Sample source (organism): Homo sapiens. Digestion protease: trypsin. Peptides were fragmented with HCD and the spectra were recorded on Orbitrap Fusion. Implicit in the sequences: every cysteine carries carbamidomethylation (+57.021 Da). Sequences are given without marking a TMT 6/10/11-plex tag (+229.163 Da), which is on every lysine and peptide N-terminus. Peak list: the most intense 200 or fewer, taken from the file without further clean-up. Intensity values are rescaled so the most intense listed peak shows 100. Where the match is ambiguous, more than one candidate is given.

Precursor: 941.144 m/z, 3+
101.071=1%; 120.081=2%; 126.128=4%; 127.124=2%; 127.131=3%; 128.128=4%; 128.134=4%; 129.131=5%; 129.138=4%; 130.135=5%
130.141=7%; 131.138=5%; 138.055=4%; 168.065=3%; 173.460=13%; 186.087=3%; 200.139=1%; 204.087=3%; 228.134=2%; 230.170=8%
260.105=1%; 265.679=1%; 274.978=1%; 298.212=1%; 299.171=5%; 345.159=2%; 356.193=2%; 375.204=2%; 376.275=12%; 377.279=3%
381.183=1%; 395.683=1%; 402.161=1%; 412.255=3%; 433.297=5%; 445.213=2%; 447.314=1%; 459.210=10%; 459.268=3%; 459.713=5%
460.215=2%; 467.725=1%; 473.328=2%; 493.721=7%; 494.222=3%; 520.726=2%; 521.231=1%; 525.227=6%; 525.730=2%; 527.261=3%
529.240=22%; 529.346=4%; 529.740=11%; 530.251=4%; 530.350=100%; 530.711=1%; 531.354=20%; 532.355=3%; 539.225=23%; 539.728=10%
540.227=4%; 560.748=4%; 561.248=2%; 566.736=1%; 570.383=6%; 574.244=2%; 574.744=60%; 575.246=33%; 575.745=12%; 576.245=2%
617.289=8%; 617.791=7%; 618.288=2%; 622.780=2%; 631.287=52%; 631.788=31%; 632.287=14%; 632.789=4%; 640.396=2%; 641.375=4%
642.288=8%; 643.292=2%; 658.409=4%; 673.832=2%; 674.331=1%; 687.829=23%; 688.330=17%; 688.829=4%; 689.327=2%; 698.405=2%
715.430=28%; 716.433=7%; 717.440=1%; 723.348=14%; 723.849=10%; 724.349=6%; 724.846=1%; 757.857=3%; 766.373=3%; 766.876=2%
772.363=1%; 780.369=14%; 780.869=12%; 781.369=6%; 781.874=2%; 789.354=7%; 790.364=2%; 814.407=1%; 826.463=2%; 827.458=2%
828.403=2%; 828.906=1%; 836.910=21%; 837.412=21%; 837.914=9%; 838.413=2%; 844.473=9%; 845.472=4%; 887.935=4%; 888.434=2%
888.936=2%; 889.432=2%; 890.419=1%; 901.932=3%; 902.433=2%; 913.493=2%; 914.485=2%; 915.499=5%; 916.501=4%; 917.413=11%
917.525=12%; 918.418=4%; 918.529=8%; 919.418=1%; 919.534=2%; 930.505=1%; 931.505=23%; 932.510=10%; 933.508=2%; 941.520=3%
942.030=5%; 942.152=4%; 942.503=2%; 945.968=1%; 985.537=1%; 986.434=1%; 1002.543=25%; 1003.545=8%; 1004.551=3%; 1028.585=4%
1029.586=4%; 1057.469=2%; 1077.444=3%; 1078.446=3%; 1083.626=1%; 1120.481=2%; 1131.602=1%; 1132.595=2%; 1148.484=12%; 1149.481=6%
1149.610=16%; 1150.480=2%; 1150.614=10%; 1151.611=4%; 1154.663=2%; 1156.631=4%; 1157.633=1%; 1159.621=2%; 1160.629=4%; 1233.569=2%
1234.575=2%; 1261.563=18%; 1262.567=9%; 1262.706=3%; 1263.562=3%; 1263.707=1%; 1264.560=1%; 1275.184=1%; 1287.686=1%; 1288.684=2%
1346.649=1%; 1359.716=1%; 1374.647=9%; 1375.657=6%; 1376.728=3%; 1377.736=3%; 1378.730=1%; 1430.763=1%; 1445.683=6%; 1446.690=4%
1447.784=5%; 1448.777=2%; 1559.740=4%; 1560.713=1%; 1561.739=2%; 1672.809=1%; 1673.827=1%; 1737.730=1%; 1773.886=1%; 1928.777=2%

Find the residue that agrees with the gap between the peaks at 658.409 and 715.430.
Here the gap is 57.021, a match for glycine (G) with its residue mass of 57.021.

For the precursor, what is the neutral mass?
With 1.00728 as the proton mass, (m/z − 1.00728) × 3 = 2820.410 Da.

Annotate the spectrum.
101.071 Q immonium | 120.081 F immonium | 126.128 reporter ion | 127.124 reporter ion | 127.131 reporter ion | 128.128 reporter ion | 128.134 reporter ion | 129.131 reporter ion | 129.138 reporter ion | 130.135 reporter ion | 130.141 reporter ion | 131.138 reporter ion | 186.087 int AN | 200.139 int NL-CO | 228.134 int NL | 230.170 cleaved tag | 265.679 y(3) 2+ | 298.212 int ALL | 299.171 int LAN | 345.159 int CAL | 375.204 int NLF | 376.275 y(1) | 377.279 y(1) M+1 | 402.161 int SEGQ | 412.255 int LLAN | 433.297 y(2) | 459.210 b(5) 2+ | 459.713 b(5) 2+ M+1 | 460.215 b(5) 2+ M+2 | 527.261 b(2) | 530.350 y(3) | 530.711 b(6)-NH3 2+ | 531.354 y(3) M+1 | 532.355 y(3) M+2 | 539.225 b(6) 2+ | 539.728 b(6) 2+ M+1 | 540.227 b(6) 2+ M+2 | 574.744 b(7) 2+ | 575.246 b(7) 2+ M+1 | 575.745 b(7) 2+ M+2 | 576.245 b(7) 2+ M+3 | 622.780 b(8)-NH3 2+ | 631.287 b(8) 2+ | 631.788 b(8) 2+ M+1 | 632.287 b(8) 2+ M+2 | 632.789 b(8) 2+ M+3 | 640.396 y(4)-H2O | 642.288 b(3) | 643.292 b(3) M+1 | 658.409 y(4) | 687.829 b(9) 2+ | 688.330 b(9) 2+ M+1 | 688.829 b(9) 2+ M+2 | 689.327 b(9) 2+ M+3 | 698.405 y(5)-NH3 | 715.430 y(5) | 716.433 y(5) M+1 | 717.440 y(5) M+2 | 723.348 b(10) 2+ | 723.849 b(10) 2+ M+1 | 724.349 b(10) 2+ M+2 | 724.846 b(10) 2+ M+3 | 780.369 b(11) 2+ | 780.869 b(11) 2+ M+1 | 781.369 b(11) 2+ M+2 | 781.874 b(11) 2+ M+3 | 789.354 b(4) | 790.364 b(4) M+1 | 826.463 y(6)-H2O | 828.403 b(12)-NH3 2+ | 828.906 b(12)-NH3 2+ M+1 | 836.910 b(12) 2+ | 837.412 b(12) 2+ M+1 | 837.914 b(12) 2+ M+2 | 838.413 b(12) 2+ M+3 | 844.473 y(6) | 845.472 y(6) M+1 | 901.932 b(13)-NH3 2+ | 902.433 b(13)-NH3 2+ M+1 | 913.493 y(7)-H2O | 914.485 y(7)-NH3 | 917.413 b(5) | 918.418 b(5) M+1 | 919.418 b(5) M+2 | 931.505 y(7) | 932.510 y(7) M+1 | 933.508 y(7) M+2 | 945.968 b(14) 2+ | 1002.543 y(8) | 1003.545 y(8) M+1 | 1004.551 y(8) M+2 | 1077.444 b(6) | 1078.446 b(6) M+1 | 1120.481 a(7) | 1131.602 y(9)-H2O | 1148.484 b(7) | 1149.481 b(7) M+1 | 1149.610 y(9) | 1150.480 b(7) M+2 | 1150.614 y(9) M+1 | 1151.611 y(9) M+2 | 1233.569 a(8) | 1234.575 a(8) M+1 | 1261.563 b(8) | 1262.567 b(8) M+1 | 1262.706 y(10) | 1263.562 b(8) M+2 | 1263.707 y(10) M+1 | 1264.560 b(8) M+3 | 1346.649 a(9) | 1359.716 y(11)-NH3 | 1374.647 b(9) | 1375.657 b(9) M+1 | 1376.728 y(11) | 1377.736 y(11) M+1 | 1378.730 y(11) M+2 | 1445.683 b(10) | 1446.690 b(10) M+1 | 1447.784 y(12) | 1448.777 y(12) M+1 | 1559.740 b(11) | 1672.809 b(12) | 1673.827 b(12) M+1

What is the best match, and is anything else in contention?
CHDFQCALLANLFASEGQPGK 99%